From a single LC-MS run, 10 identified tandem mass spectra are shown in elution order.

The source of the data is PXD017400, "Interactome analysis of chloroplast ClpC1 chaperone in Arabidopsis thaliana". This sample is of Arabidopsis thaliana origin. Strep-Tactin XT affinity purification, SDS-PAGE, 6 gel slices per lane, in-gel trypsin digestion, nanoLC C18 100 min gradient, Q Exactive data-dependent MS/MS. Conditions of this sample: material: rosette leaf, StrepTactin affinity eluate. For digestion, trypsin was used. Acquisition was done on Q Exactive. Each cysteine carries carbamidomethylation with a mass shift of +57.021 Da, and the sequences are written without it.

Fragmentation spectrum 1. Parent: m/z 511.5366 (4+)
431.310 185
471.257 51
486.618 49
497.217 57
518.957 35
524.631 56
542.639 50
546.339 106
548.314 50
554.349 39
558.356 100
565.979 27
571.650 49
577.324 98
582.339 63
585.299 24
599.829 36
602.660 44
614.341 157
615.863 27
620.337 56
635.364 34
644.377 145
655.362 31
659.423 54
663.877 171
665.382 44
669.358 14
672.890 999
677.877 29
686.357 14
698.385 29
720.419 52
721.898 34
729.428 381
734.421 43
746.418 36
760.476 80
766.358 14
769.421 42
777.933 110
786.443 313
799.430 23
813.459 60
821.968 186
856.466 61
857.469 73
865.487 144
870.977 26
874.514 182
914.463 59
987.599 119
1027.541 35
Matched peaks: 431.31 [y3 +KRK], 546.34 [y4 +D], 659.42 [y5 +I], 760.48 [y6 +T], 874.51 [y7 +N], 987.60 [y8 +L], 558.36 [y9(2+) +K], 615.86 [y10(2+) +D], 644.38 [y11(2+) +G], 672.89 [y12(2+) +G], 729.43 [y13(2+) +L], 486.62 [y13(3+)], 786.44 [y14(2+) +N], 524.63 [y14(3+)], 821.97 [y15(2+) +A], 548.31 [y15(3+)], 865.49 [y16(2+) +S], 577.32 [y16(3+)], 620.34 [y17(3+) +E], 870.98 [b17(2+)], 635.36 [y11-H2O(2+)], 663.88 [y12-H2O(2+)], 720.42 [y13-H2O(2+)], 777.93 [y14-NH3(2+)], 813.46 [y15-NH3(2+)], 856.47 [y16-H2O(2+)], 471.26 [internal DKLN]
Candidate peptides:
- ALESANLGGDKLNTIDKRK | 0.99
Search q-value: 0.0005; Residues whose order the peaks leave open: A1-L2, R18-K19

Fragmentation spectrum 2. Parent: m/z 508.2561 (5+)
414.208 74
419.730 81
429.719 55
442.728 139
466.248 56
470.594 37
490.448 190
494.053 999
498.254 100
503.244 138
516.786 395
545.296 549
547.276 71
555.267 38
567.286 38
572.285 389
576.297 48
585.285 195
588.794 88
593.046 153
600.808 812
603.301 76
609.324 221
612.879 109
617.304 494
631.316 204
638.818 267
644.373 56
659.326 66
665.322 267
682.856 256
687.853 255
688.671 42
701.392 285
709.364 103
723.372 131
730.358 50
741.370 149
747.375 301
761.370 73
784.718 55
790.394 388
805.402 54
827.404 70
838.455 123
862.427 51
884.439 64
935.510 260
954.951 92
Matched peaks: 576.30 [y5], 761.37 [y7 +AN], 631.32 [y11(2+)], 687.85 [y12(2+) +I], 723.37 [y13(2+) +A], 862.43 [y15(2+) +DY], 709.36 [y18(3+) +FRV], 747.38 [y19(3+) +N], 790.39 [y20(3+) +E], 638.82 [b11(2+)]
Candidate peptides:
- APENFRVDYAISREQANDKGEK | 0.85
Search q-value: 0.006; Residues whose order the peaks leave open: A1-P2, F5-V7, D8-Y9, S12-Q15, A16-N17, D18-K22

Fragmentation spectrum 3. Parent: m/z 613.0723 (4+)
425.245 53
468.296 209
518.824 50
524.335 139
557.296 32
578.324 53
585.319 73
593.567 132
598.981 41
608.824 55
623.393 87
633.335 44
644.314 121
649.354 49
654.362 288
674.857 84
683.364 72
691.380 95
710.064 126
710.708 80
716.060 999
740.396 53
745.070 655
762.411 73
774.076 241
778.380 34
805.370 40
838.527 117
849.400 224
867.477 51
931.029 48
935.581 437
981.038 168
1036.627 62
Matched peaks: 524.34 [y4], 623.39 [y5 +V], 838.53 [y7 +SK], 935.58 [y8 +P], 468.30 [y8(2+)], 1036.63 [y9 +T], 518.82 [y9(2+)], 981.04 [y16(2+)], 654.36 [y16(3+)], 716.06 [y18(3+) +GQ], 745.07 [y19(3+) +S], 774.08 [y20(3+) +S], 608.82 [parent-NH3(4+)]
Candidate peptides:
- [Acetyl]-SSSGQTQFRYTQTPSKVVHLR | 0.90
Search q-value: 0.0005; Residues whose order the peaks leave open: G4-Q5, T6-Q12, S15-K16, V18-R21

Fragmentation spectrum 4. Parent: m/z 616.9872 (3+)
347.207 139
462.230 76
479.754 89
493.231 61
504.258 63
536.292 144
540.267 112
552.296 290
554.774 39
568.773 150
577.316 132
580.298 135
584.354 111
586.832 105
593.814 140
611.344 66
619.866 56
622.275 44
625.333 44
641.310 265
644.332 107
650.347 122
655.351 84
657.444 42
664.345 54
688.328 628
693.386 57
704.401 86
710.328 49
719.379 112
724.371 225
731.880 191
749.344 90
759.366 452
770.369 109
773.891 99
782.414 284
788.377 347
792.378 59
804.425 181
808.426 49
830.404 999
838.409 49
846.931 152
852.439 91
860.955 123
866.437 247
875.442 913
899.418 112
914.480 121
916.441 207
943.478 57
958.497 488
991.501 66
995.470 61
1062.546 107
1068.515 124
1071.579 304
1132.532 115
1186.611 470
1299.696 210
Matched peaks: 347.21 [y3 +TAR], 462.23 [y4 +D], 688.33 [y6 +PE], 759.37 [y7 +A], 830.40 [y8 +A], 958.50 [y9 +K], 479.75 [y9(2+)], 1071.58 [y10 +L], 536.29 [y10(2+)], 1186.61 [y11 +D], 593.81 [y11(2+)], 1299.70 [y12 +L], 650.35 [y12(2+)], 731.88 [y13(2+) +Y], 782.41 [y14(2+) +T], 846.93 [y15(2+) +E], 875.44 [y16(2+) +G], 773.89 [y14-NH3(2+)], 838.41 [y15-NH3(2+)], 866.44 [y16-H2O(2+)], 493.23 [internal TYLD]
Candidate peptides:
- VGETYLDLKAAPEDTAR | 0.99
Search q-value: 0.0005; Residues whose order the peaks leave open: P12-E13, T15-R17

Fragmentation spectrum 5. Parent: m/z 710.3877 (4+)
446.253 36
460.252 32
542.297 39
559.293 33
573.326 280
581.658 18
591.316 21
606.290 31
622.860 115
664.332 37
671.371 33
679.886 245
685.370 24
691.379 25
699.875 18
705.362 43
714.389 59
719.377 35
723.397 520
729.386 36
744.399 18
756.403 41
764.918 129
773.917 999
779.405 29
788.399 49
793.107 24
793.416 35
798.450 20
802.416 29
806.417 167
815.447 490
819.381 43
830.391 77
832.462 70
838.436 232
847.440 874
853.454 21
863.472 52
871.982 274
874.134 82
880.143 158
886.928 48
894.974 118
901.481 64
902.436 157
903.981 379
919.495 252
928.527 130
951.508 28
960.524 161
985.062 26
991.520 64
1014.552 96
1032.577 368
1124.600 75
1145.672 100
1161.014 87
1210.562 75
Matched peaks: 622.86 [y12(2+)], 679.89 [y13(2+) +N], 723.40 [y14(2+) +S], 773.92 [y15(2+) +T], 903.98 [y17(2+) +IM[Oxidation]], 960.52 [y18(2+) +L], 1124.60 [y21(2+) +NTL], 880.14 [y24(3+) +DFK], 591.32 [b5], 705.36 [b6 +N], 806.42 [b7 +T], 919.50 [b8 +L], 460.25 [b8(2+)], 1032.58 [b9 +L], 1145.67 [b10 +I], 573.33 [b10(2+)], 847.44 [b15(2+)], 685.37 [y6-NH3], 798.45 [y7-NH3], 671.37 [y13-NH3(2+)], 714.39 [y14-H2O(2+)], 764.92 [y15-H2O(2+)], 871.98 [y17-CH4SO(2+)], 894.97 [y17-H2O(2+)], 928.53 [y18-CH4SO(2+)], 951.51 [y18-H2O(2+)], 788.40 [b7-H2O], 901.48 [b8-H2O], 1014.55 [b9-H2O], 838.44 [b15-H2O(2+)]
Candidate peptides:
- TVDFKNTLLIM[Oxidation]TSNVGSSVIEKGGRR | 0.90
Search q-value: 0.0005; Residues whose order the peaks leave open: T1-V2, D3-K5, G16-R26

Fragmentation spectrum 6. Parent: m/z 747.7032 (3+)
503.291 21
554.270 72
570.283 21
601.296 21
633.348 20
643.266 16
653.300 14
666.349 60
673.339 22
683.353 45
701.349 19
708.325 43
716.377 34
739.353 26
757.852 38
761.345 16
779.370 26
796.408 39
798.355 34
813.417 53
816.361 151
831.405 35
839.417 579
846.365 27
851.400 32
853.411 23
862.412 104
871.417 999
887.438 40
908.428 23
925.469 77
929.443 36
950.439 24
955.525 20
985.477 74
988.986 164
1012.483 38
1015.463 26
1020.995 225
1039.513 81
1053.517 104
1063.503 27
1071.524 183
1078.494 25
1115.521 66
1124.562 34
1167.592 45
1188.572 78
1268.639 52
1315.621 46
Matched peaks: 503.29 [y4], 666.35 [y5 +Y], 1188.57 [y9], 871.42 [y14(2+)], 985.48 [y16(2+) +LD], 1021.00 [y17(2+) +A], 1071.52 [y18(2+) +T], 1053.52 [b10], 1315.62 [b12 +FD], 1124.56 [y9-CH4SO], 839.42 [y14-CH4SO(2+)], 862.41 [y14-H2O(2+)], 1012.48 [y17-NH3(2+)], 779.37 [b14-H2O(2+)], 554.27 [internal PRAND]
Candidate peptides:
- VTALDPRANDFDLM[Oxidation]YEQVK | 0.90
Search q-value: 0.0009; Source protein: Phosphoribulokinase, chloroplastic (At1g32060, P25697); Protein positions: 117-135; Residues whose order the peaks leave open: L4-D5, P6-D10, F11-D12, L13-M14, E16-K19

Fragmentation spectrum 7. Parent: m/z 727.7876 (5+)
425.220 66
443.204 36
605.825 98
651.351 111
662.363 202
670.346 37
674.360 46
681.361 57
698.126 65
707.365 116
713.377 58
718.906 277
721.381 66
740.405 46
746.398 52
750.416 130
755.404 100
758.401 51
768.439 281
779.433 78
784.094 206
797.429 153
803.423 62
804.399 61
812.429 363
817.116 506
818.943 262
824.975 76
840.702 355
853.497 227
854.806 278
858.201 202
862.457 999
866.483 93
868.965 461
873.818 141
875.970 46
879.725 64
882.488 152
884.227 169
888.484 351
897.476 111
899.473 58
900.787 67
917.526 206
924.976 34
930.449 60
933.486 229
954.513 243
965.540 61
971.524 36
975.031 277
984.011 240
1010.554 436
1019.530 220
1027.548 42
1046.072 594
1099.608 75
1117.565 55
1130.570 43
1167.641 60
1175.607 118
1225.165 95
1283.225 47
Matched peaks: 797.43 [y6], 605.83 [y10(2+)], 662.36 [y11(2+) +L], 718.91 [y12(2+) +I], 768.44 [y13(2+) +V], 824.98 [y14(2+) +L], 853.50 [y15(2+) +G], 917.53 [y16(2+) +Q], 975.03 [y17(2+) +D], 1010.55 [y18(2+) +A], 1046.07 [y19(2+) +A], 740.41 [y20(3+) +K]
Candidate peptides:
- TSSSSADRPQTLANKAADQGLVILQSPTVGYFRR | 0.90
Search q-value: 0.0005; Residues whose order the peaks leave open: T1-N14, Q25-T28, V29-R34

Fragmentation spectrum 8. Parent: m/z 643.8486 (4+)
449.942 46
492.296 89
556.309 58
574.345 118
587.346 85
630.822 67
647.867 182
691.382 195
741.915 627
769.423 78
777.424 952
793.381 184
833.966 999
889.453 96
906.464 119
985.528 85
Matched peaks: 777.42 [y6], 574.35 [y9(2+) +LKE], 647.87 [y10(2+) +F], 691.38 [y11(2+) +S], 741.92 [y12(2+) +T], 793.38 [b7], 906.46 [b8 +I], 833.97 [b15(2+)], 556.31 [b15(3+)], 889.45 [y7-NH3], 630.82 [b12-H2O(2+)]
Candidate peptides:
- FKDSVDTILATSFLKEFVEARR | 0.90
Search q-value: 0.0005; Residues whose order the peaks leave open: F1-T7, L9-A10, L14-K15, F17-R22

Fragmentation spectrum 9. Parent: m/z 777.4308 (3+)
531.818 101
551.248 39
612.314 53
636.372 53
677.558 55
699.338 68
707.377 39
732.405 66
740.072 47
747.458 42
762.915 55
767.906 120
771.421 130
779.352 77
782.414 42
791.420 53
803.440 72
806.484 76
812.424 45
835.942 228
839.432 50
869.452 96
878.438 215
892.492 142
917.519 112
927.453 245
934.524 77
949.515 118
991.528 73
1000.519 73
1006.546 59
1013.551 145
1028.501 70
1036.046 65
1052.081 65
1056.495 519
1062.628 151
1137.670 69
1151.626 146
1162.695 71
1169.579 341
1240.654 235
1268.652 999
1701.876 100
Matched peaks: 636.37 [y6], 806.48 [y8 +GI], 934.52 [y9 +Q], 1062.63 [y10 +K], 531.82 [y10(2+)], 1052.08 [y20(2+)], 612.31 [b6], 699.34 [b7 +S], 812.42 [b8 +L], 927.45 [b9 +D], 1056.50 [b10 +E], 1169.58 [b11 +L], 1268.65 [b12 +V], 762.92 [b14(2+) +KQ], 791.42 [b15(2+) +G], 1000.52 [b19(2+)], 1036.05 [b20(2+) +A], 917.52 [y9-NH3], 782.41 [b15-H2O(2+)], 839.43 [b16-NH3(2+)], 991.53 [b19-H2O(2+)], 1028.50 [a10], 1240.65 [a12], 771.42 [parent-H2O(3+)]
Candidate peptides:
- ARPSAESLDELVKQGISFAAKI | 0.99
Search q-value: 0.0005; Residues whose order the peaks leave open: A1-R2, P3-E6, S17-A19, K21-I22

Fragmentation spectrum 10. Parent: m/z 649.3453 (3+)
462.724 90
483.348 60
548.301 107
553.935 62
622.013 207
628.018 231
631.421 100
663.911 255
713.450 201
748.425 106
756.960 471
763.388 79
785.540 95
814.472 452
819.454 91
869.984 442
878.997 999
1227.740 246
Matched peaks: 785.54 [y7], 1227.74 [y11], 663.91 [y12(2+) +V], 713.45 [y13(2+) +V], 756.96 [y14(2+) +S], 814.47 [y15(2+) +D], 879.00 [y16(2+) +E], 869.98 [y16-H2O(2+)], 628.02 [parent-CH4SO(3+)]
Candidate peptides:
- [Acetyl]-M[Oxidation]EDSVVDDVIKRLLGAK | 0.90
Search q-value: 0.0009; Residues whose order the peaks leave open: D7-I10, K11-K17